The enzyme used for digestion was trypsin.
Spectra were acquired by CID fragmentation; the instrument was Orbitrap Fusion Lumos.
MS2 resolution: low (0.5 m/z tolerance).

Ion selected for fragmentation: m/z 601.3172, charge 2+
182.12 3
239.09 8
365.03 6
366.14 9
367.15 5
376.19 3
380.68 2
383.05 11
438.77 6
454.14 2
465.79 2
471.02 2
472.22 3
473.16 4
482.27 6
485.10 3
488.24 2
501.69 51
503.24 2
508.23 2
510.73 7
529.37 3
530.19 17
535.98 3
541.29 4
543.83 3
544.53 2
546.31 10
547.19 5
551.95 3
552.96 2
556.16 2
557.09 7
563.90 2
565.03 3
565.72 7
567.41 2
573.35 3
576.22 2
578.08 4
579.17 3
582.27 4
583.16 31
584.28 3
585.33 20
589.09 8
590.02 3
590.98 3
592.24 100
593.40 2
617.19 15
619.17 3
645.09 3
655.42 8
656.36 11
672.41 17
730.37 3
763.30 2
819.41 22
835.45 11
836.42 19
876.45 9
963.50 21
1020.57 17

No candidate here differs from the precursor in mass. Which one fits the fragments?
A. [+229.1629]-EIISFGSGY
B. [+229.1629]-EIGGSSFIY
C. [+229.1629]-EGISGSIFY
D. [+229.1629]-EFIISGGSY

Option A. Ion matches (b and y): 13 for A, 5 for B, 3 for C and 7 for D.

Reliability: secure, 99%
Assigned peaks: 592.24 -> p-H2O(2+), 819.41 -> b5, 963.50 -> b7, 585.33 -> b3, 1020.57 -> b8, 530.19 -> y5, 672.41 -> b4, 617.19 -> y6, 383.05 -> y4, 876.45 -> b6, 239.09 -> y2, 365.03 -> y4-H2O, 472.22 -> b2, 182.12 -> y1, 730.37 -> y7, 567.41 -> b3-H2O